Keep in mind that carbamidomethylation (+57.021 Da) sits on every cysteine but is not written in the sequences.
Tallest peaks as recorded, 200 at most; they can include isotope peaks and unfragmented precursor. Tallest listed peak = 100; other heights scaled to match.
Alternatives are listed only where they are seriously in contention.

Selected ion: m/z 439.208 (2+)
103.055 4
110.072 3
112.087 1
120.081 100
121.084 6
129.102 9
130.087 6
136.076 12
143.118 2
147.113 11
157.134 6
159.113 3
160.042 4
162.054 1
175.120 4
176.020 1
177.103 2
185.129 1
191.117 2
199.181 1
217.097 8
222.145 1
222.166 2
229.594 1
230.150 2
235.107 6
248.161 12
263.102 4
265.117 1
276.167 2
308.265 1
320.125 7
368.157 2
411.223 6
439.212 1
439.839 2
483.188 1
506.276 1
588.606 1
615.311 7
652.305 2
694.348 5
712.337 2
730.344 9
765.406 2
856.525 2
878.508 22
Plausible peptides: {"FDGFYTK": 0.99}
Modifications: none
Formula: C43H56N8O12
Calculated mass: 876.4018 Da
Backbone bonds with an ion: 6 of 6
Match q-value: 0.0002
Measured neutral mass: 876.401 Da
Order not fixed by the main ion series: none
Fragment matches: 120.081 immonium F, 121.084 immonium F isotope, 129.102 y1-H2O, 130.087 y1-NH3, 136.076 immonium Y, 147.113 y1, 230.150 y2-H2O, 235.107 a2, 248.161 y2, 263.102 b2, 265.117 internal YT, 320.125 b3, 411.223 y3, 439.212 p²⁺, 483.188 internal DGFY, 615.311 y5, 712.337 y6-H2O, 730.344 y6

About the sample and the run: Digested with trypsin. The spectra were recorded on Orbitrap Fusion. Fragment peaks have been charge-reduced to 1+ wherever their charge could be determined.